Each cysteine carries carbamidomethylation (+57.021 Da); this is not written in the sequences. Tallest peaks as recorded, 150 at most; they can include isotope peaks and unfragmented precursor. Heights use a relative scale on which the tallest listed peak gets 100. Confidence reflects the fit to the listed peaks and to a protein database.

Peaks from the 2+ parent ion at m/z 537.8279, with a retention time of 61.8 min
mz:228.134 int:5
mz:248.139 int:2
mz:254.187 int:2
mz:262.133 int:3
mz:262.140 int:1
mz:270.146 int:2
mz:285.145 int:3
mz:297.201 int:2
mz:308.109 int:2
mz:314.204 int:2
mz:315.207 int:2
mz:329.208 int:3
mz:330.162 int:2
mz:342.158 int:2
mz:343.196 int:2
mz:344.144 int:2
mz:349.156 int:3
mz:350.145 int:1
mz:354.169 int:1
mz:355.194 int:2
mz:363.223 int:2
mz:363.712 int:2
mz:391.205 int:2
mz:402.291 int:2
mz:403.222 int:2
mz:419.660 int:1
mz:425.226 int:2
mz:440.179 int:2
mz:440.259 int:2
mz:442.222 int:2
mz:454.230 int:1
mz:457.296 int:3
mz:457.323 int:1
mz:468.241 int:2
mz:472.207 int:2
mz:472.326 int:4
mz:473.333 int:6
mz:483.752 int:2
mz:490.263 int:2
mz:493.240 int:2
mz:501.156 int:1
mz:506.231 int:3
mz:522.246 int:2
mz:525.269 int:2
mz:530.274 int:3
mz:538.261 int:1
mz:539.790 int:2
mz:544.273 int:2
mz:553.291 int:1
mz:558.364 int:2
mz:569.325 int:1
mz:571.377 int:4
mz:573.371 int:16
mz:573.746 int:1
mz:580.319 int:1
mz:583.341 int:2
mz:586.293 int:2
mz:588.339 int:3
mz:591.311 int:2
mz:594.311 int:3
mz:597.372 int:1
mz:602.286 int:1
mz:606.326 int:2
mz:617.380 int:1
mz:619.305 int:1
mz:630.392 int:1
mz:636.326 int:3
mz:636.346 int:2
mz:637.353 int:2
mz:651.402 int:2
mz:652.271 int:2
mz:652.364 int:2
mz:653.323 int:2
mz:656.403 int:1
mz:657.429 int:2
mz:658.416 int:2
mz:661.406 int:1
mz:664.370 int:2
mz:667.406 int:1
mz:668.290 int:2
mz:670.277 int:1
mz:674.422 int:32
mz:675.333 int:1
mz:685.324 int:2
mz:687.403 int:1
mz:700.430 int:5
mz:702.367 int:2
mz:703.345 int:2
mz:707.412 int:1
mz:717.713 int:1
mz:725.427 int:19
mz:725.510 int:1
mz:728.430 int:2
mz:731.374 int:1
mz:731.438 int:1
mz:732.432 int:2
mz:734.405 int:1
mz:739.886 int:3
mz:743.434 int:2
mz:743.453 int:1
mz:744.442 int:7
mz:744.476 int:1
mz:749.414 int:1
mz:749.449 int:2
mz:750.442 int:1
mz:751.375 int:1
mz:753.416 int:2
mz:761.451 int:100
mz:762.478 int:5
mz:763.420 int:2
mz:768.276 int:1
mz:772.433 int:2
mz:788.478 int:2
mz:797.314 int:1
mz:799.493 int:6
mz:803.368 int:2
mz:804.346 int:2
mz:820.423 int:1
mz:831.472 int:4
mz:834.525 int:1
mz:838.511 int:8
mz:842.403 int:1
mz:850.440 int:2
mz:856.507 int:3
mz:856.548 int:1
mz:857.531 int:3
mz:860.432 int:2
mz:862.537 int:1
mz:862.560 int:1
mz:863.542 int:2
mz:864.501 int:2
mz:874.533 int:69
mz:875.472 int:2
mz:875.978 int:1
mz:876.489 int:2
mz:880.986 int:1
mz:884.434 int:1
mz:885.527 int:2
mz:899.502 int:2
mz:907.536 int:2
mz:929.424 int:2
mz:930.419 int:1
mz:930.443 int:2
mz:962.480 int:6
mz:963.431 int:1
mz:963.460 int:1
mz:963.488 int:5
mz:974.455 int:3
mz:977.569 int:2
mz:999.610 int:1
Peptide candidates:
#1 SIISTTALIR [99%]
Theoretical neutral mass: 1073.6445 Da; Precursor mass error: -3.0 ppm; Bonds covered: 5 of 9; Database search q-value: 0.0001; Observed mass: 1073.641 Da; Stretches of unproven order: S1-I2, A7-R10
Identified fragments:
b3 314.204
y4 472.326
y5 573.371
y6-H2O 656.403
y6 674.422
y7-H2O 743.434
y7 761.451
y8 874.533

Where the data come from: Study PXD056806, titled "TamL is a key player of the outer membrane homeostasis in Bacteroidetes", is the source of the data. The sample material stems from Flavobacterium johnsoniae. Recorded for this sample: medium: CYE medium. The digestion used trypsin. For these measurements the instrument was timsTOF Pro.